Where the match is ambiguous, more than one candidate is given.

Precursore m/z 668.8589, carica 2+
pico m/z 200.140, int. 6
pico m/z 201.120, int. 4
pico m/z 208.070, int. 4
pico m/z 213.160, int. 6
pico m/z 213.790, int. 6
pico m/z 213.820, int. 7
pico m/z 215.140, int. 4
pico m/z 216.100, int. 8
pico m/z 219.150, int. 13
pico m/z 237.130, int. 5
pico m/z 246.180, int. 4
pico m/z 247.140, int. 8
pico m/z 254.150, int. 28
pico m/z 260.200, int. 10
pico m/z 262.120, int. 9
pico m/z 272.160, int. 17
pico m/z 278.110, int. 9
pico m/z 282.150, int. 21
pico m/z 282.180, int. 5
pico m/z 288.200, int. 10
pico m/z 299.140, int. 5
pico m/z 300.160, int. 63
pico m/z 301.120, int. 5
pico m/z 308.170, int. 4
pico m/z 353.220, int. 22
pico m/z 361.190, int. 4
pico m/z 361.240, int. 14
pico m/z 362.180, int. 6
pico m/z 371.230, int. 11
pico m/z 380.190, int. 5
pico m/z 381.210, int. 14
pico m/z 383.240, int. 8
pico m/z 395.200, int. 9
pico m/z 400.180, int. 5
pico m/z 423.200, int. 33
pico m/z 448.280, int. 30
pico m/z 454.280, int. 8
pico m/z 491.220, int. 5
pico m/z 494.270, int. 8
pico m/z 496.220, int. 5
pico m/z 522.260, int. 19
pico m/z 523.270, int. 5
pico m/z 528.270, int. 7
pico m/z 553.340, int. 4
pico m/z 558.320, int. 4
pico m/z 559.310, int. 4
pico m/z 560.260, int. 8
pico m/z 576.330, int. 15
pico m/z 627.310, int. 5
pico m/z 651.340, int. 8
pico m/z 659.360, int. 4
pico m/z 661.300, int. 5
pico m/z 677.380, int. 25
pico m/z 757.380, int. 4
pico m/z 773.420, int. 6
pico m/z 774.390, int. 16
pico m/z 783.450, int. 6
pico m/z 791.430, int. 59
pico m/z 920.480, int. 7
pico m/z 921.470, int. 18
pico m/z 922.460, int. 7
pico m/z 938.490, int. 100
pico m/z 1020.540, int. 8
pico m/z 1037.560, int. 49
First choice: EGIVFNTQSTIK [0.99]
Modified residues: none
Monoisotopic mass: 1335.7034 Da
Precursor mass error: -0.1 ppm
Explained intensity: 60%
Cleavages seen: 8 of 11
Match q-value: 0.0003
Termini: one end was not made by the enzyme
Matched peaks:
260.200	y(2)
361.240	y(3)
448.280	y(4)
576.330	y(5)
677.380	y(6)
791.430	y(7)
938.490	y(8)
1037.560	y(9)
300.160	b(3)
558.320	y(5)-H2O
559.310	y(5)-NH3
659.360	y(6)-H2O
773.420	y(7)-H2O
774.390	y(7)-NH3
920.480	y(8)-H2O
921.470	y(8)-NH3
1020.540	y(9)-NH3
282.150	b(3)-H2O
381.210	b(4)-H2O
272.160	a(3)
213.160	IV internal
215.140	TI internal
262.120	FN internal
491.220	FNTQ internal

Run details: The sample analysed here came from Rattus norvegicus. The proteins had been digested by trypsin. Acquired on Q Exactive HF-X.